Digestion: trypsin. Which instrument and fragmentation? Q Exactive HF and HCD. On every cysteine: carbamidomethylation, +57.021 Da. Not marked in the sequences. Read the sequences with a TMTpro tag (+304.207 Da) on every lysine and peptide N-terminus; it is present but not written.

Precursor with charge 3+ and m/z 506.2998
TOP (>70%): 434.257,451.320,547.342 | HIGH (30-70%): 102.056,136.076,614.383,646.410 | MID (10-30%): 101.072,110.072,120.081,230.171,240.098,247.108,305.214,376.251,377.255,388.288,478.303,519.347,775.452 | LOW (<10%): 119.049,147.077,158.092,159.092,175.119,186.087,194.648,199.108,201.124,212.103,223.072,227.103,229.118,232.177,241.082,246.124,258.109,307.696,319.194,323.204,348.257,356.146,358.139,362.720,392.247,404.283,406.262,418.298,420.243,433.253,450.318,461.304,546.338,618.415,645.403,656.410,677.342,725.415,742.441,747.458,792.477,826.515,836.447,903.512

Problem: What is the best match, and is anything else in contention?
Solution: ELVEQYK
Confidence: 98%

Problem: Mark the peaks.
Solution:
  101.072 Imm-Q
  102.056 Imm-E
  136.076 Imm-Y
  201.124 int. VE-CO
  229.118 int. VE
  240.098 int. EQ-H2O
  258.109 int. EQ
  305.214 intact tag
  307.696 y2(2+)
  406.262 a1
  434.257 b1
  451.320 y1
  519.347 a2
  547.342 b2
  614.383 y2
  618.415 a3
  646.410 b3
  725.415 y3-NH3
  742.441 y3
  747.458 a4
  775.452 b4
  903.512 b5

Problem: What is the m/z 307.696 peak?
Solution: Identity of m/z 307.696: y2(2+) - the last 2 residues (YK), charge 2+.

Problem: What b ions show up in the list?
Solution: b1, b2, b3, b4 and b5.